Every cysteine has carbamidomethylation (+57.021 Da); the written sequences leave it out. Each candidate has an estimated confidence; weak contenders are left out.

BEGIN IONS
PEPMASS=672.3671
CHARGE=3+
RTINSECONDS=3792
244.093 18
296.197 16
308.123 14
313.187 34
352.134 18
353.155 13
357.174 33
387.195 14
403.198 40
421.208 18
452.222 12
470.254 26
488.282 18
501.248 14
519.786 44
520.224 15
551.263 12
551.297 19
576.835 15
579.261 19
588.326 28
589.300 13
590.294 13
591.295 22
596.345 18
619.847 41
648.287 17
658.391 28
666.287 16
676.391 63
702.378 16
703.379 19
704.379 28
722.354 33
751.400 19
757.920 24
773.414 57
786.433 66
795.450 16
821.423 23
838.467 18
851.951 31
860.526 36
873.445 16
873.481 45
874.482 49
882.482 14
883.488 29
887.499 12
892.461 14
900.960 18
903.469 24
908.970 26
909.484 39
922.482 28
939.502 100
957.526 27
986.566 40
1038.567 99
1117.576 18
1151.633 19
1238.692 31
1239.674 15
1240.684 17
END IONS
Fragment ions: y10 at 939.502, y11 at 1038.567, y16(2+) at 786.433, y14(2+) at 676.391, y11(2+) at 519.786, y13(2+) at 619.847, b3 at 313.187, y17(2+) at 851.951, y13 at 1238.692, y10-NH3 at 922.482, y7 at 658.391, y10(2+) at 470.254, y18(2+) at 908.970, y15(2+) at 757.920, b16(2+) at 821.423, MGY internal at 352.134, GYLS internal at 421.208, y5 at 488.282, y8 at 795.450, y9 at 882.482, b5 at 501.248, GSHA internal at 353.155
Sequences that fit:
#1 VVNMGYLSIVGSHAVNGVAK	almost certain
Modified residues: none
Explained intensity: 45%
Backbone bonds with an ion: 13 of 19
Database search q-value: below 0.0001
Residues whose order the peaks leave open: S8-I9, A14-V15, G17-K20

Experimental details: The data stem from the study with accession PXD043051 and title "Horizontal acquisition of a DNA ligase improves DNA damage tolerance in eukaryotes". The specimen is from Adineta vaga. Recorded for this sample: material: whole animal soluble protein extract. The digest was prepared with trypsin. Spectra from timsTOF Pro.